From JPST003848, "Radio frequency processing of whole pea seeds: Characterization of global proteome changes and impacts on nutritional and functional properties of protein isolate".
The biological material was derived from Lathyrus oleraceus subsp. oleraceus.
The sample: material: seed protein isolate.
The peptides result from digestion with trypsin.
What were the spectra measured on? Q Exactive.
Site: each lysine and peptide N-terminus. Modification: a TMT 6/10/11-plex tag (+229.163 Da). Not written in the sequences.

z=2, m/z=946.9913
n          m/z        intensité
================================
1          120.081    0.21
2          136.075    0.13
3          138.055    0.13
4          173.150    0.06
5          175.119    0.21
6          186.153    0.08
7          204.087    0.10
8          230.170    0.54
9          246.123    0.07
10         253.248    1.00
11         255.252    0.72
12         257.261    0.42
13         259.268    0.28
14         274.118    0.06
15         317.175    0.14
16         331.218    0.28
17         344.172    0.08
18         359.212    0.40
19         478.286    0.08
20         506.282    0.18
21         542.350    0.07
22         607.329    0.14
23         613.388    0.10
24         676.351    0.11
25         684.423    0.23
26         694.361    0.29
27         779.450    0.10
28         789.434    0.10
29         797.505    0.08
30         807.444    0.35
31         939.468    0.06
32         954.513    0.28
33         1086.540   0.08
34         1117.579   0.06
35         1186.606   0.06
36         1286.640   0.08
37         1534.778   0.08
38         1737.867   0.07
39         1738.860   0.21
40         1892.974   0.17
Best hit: EFTSLFYSLQSWR
Assignment confidence: 99%
Runners-up: none close
Modified residues: only the fixed ones
Monoisotopic mass: 1891.9671 Da
Precursor mass error: +0.5 ppm
Intensity explained: 52%
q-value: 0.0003
Order not fixed by the main ion series: S8-W12
Fragment assignments: imm F 120.081, imm Y 136.075, y1 175.119, intact tag 230.170, int. SW-CO 246.123, int. SW 274.118, a1 331.218, y2-NH3 344.172, b1 359.212, a2 478.286, b2 506.282, b3 607.329, b4-H2O 676.351, b4 694.361, a5 779.450, b5-H2O 789.434, b5 807.444, y7 939.468, b6 954.513, y8 1086.540, b7 1117.579, b8-H2O 1186.606, y12 1534.778, p 1892.974